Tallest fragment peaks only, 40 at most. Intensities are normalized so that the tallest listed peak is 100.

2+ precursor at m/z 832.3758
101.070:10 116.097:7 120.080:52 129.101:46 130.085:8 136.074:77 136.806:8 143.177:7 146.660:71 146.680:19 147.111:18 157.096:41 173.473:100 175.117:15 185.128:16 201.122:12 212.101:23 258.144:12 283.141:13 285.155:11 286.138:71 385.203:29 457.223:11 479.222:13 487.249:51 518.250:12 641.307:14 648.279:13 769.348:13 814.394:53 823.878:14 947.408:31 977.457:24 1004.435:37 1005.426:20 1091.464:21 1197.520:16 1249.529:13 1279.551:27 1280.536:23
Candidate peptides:
  [Carbamyl]-IEVSTSGPGC[Carbamidomethyl]EDLEK: very likely
PTMs: carbamylation on the N-terminus and carbamidomethylation on C10; Elemental formula: C67H110N18O29S; Monoisotopic mass: 1662.7407 Da; Bond coverage: 8 of 14; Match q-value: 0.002; Organism: Labeo rohita; Order taken from the database: S4-T5, G9-E14
Interpreted peaks:
ion	m/z
b2	286.138
b8	814.394
y4-NH3	487.249
a1	129.101
b1	157.096
y9	1004.435
y8	947.408
b3	385.203
y12	1279.551
GPG internal	212.101
y10	1091.464
y1	147.111
p-NH3 2+	823.878
a2	258.144
y1-NH3	130.085

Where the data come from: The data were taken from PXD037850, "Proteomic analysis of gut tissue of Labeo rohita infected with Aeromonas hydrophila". The sample comes from Labeo rohita. The sample: material: intestine tissue; treatment: vehicle (PBS injection); time: 48 hours post infection. Digest: trypsin. These are HCD spectra acquired on Orbitrap Fusion.